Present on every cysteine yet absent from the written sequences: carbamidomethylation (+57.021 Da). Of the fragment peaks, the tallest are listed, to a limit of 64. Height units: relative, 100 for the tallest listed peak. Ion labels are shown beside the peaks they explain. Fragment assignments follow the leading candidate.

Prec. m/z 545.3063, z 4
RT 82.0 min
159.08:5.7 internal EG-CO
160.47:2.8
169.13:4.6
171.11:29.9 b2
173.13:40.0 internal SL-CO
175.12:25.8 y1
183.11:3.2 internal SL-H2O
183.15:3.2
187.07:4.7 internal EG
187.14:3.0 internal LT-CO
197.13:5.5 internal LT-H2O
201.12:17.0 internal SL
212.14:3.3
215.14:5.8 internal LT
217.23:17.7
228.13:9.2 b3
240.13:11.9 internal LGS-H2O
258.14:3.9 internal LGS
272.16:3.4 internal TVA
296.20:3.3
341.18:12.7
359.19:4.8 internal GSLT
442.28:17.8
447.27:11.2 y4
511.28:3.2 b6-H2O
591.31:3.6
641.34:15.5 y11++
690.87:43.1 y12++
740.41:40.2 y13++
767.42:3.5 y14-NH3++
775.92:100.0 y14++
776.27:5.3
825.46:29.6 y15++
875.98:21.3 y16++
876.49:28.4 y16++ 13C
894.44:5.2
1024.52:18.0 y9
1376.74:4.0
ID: GLGSLTVAVVTRPFGFEGSKR (secure)
Modified residues: none | Molecular formula: C98H160N28O28 | Theoretical neutral mass: 2177.1957 Da | Share of listed intensity explained: 85% | Bond coverage: 11 of 20 | Species: Streptococcus mutans | Residues the ladder does not order: G1-L2, S4-L5, T11-R12, P13-E17, G18-K20

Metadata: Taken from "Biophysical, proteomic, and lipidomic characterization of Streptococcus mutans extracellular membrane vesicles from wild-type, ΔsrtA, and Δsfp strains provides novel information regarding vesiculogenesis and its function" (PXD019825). This sample is of Streptococcus mutans serotype C origin. Experimental condition: material: cytoplasmic membrane; medium: Terleckyj defined medium; genotype: sfp deletion. The sample was digested using trypsin. Acquisition was done on Q Exactive HF.